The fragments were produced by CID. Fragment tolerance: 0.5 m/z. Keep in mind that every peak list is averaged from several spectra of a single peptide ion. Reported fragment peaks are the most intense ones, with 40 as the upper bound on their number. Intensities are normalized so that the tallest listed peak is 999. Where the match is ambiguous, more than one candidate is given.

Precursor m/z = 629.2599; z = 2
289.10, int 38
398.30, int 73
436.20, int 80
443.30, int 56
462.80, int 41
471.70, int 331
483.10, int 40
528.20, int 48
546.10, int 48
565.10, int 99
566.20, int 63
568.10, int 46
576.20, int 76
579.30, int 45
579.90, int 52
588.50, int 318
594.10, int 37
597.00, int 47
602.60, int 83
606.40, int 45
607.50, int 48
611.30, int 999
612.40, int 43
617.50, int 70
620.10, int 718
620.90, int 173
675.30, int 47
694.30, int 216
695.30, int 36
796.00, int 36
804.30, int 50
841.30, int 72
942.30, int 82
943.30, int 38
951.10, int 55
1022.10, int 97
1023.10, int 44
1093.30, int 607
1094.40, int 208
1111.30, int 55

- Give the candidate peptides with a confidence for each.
  EWTM(ox)EEM(ox)AAK (confidence 99%)

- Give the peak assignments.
  289.10 → y3
436.20 → y4
694.30 → y6
841.30 → y7
942.30 → y8
471.70 → y8 2+
1111.30 → b9
546.10 → b4-H2O
675.30 → b5-H2O
804.30 → b6-H2O
1093.30 → b9-H2O
565.10 → y5 or y9 2+
620.10 → precursor-H2O 2+
695.30 → y6 13C
943.30 → y8 13C
1094.40 → b9-H2O 13C

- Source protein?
  Large ribosomal subunit protein uL13m (mrpl23, O60118), residues 87 to 96.

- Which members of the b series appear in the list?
  b9.

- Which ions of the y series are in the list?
  y3, y4, y6, y7 and y8.

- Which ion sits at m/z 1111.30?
  m/z 1111.30 represents b9, namely the first 9 residues (EWTMEEMAA), charge 1+.